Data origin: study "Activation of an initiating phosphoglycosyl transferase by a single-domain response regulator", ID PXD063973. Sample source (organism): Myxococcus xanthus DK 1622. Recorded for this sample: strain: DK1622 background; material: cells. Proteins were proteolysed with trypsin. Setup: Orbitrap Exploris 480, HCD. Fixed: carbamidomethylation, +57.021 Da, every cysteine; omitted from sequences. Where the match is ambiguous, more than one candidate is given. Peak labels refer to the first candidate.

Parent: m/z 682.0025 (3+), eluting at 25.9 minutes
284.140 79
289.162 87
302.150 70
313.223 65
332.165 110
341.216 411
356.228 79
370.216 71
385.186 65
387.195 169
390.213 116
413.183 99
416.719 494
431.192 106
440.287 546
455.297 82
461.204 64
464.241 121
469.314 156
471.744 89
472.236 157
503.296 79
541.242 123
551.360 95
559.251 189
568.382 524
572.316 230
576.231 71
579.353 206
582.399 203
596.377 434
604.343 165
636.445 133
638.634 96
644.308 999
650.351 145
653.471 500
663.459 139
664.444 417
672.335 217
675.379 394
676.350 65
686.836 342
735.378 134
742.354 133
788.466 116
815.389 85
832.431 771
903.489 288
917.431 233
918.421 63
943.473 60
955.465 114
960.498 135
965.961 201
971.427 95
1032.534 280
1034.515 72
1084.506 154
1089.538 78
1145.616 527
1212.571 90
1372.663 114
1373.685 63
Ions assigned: y_3 +PDR (387.195), y_5 +GK (572.316), y_6 +Y (735.378), y_7 +P (832.431), y_7++ (416.719), y_8 +Q (960.498), y_9 +E (1089.538), y_11 +PW (1372.663), y_11++ (686.836), y_13++ +EQ (815.389), y_15++ +GF (917.431), y_16++ +P (965.961), y_16+++ (644.308), b_6 (672.335), b_8 +PW (955.465), b_9 +E (1084.506), b_10 +Q (1212.571), y_8-H2O++ (471.744), y_8-NH3++ (472.236), y_12-NH3++ (742.354), internal PGF (302.150), internal PWE (413.183), internal PGFE (431.192), internal EQPW (541.242), internal PGFEQ (559.251)
Peptide: IPGFEQPWEQPYGKPDR (secure)
Modifications: none
Precursor error: +0.3 ppm
Explained intensity: 43%
Measured neutral mass: 2042.986 Da
Residues whose order the peaks leave open: G3-F4, E5-Q6, P7-W8, G13-K14, P15-R17
Likely also present: AM(ox)LEDIATLTGGR/2 at m/z 682.35, with y_3 (289.162), b_3 (332.165), y_4 (390.213), b_4 (461.204), y_5 (503.296), b_5 (576.231), y_6 (604.343), y_7 (675.379), y_8 (788.466), y_9 (903.489), y_10 (1032.534), y_11 (1145.616)